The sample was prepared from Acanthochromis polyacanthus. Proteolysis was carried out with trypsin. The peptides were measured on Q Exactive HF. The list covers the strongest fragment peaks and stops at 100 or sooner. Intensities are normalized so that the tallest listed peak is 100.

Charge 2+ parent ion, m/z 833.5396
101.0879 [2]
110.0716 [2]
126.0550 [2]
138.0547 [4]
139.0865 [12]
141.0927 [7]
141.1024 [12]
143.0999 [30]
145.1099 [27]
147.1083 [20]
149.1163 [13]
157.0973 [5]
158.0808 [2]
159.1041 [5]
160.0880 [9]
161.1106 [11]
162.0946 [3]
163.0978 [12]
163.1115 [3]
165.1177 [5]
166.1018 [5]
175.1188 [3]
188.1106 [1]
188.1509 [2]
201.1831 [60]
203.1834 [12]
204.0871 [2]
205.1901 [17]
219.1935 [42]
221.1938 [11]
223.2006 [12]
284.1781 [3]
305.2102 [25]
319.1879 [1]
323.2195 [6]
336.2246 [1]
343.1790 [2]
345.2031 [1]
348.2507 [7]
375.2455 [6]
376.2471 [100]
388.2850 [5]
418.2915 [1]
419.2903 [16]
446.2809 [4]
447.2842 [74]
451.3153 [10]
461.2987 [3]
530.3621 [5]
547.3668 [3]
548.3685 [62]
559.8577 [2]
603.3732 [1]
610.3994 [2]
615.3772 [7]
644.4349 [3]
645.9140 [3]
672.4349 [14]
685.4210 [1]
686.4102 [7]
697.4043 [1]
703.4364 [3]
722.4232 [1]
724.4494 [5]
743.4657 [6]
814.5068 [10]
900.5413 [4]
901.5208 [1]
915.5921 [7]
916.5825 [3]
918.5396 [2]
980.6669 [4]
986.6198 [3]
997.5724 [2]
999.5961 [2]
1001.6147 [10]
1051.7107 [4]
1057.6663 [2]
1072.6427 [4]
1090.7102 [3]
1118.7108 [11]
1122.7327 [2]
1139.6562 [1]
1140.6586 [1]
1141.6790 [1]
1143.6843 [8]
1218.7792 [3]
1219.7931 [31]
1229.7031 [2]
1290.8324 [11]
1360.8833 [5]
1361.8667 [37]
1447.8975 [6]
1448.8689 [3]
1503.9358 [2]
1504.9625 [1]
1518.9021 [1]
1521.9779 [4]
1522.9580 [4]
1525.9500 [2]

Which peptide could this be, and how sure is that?
- [+304.2054]-AAPAAK[+304.2054]PK[+304.2054] (almost certain)

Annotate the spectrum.
305.2102: whole tag | 348.2507: a1 | 376.2471: b1 | 419.2903: a2 | 447.2842: b2 | 451.3153: y1 | 548.3685: y2 | 559.8577: b6 2+ | 610.3994: y6 2+ | 615.3772: b4 | 645.9140: y7 2+ | 672.4349: int(PAAK[+304.2054]) | 686.4102: b5 | 980.6669: y3 | 1051.7107: y4 | 1090.7102: a6 | 1118.7108: b6 | 1122.7327: y5 | 1219.7931: y6 | 1290.8324: y7

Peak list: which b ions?
b1, b2, b4, b5 and b6.

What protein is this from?
H1.0 linker histone (A0A3Q1GJE4), residues 105 to 112.

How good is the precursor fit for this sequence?
The calculated m/z comes out at 833.5426, for an error of -3.5 ppm.

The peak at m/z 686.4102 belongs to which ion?
Peak m/z 686.4102 -> b5: the first 5 residues (AAPAA), charge 1+.